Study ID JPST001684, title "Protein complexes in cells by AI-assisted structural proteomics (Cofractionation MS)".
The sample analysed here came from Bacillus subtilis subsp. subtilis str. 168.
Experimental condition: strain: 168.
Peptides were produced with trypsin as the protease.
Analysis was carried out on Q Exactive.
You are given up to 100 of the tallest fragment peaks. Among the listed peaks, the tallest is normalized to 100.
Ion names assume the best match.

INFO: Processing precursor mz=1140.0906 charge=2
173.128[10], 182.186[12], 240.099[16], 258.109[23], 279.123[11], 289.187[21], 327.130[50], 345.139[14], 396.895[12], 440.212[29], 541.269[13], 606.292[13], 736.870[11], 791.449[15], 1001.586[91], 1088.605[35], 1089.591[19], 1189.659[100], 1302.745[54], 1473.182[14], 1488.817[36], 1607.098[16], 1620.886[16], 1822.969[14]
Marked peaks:
289.187	y3
791.449	y7
1001.586	y9
1088.605	y10
1189.659	y11
1302.745	y12
1488.817	y13
258.109	b2
345.139	b3
240.099	b2-H2O
327.130	b3-H2O
440.212	b4-H2O
541.269	b5-H2O
Best hit: EQSITTMWLTSPLFNQLAAK
Posterior probability: 90%
Modifications: none
Elemental formula: C103H163N25O31S
Error: -0.0 ppm
Explained intensity: 77%
Observed mass: 2278.167 Da
Residues whose order the peaks leave open: E1-Q2, I4-M7, P12-L13, F14-L17, A18-K20